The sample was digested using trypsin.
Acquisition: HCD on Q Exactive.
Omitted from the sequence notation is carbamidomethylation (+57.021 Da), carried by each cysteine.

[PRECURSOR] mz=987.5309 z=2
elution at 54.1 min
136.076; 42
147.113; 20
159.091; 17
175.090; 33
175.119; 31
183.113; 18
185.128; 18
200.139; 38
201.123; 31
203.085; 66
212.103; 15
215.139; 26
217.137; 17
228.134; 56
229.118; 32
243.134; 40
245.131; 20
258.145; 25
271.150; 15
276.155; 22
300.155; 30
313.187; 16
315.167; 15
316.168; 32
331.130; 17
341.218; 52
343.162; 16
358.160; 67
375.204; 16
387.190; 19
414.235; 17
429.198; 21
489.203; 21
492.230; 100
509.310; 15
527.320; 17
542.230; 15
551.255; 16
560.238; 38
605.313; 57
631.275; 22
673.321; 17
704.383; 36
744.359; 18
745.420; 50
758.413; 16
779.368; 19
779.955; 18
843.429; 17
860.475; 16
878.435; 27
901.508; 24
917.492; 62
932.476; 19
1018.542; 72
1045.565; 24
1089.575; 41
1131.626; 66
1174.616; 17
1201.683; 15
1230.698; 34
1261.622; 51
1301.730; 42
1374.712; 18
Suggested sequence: AMLEDIAVLTGGVVISEEK
Assignment confidence: confident
Other contenders: n/a
Molecular formula: C86H148N20O30S
Intensity explained: 61%
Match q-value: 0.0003
Measured neutral mass: 1973.047 Da
Residues whose order the peaks leave open: A1-M2, E4-D5, G12-V13, S16-E17
Peak labels: 492.230 = y4 | 1018.542 = y10 | 358.160 = int(LED) | 203.085 = b2 | 1131.626 = y11 | 917.492 = y9 | 605.313 = y5 | 1301.730 = y13 | 243.134 = int(LE) | 560.238 = b5 | 704.383 = y6 | 1230.698 = y12 | 175.090 = a2 | 229.118 = int(DI) | 316.168 = b3 | 201.123 = int(IS) | 300.155 = int(DIA) | 215.139 = int(LT) | 258.145 = y2-H2O | 276.155 = y2 | 429.198 = int(EDIA) | 489.203 = int(MLED) | 147.113 = y1 | 245.131 = int(ML) | 387.190 = y3-H2O | 744.359 = b7 | 185.128 = int(IA) | 183.113 = int(IS-H2O) | 217.137 = int(ML-CO) | 843.429 = b8 | 673.321 = b6 | 860.475 = y8 | 313.187 = int(GGVV) | 542.230 = b5-H2O | 315.167 = int(TGGV)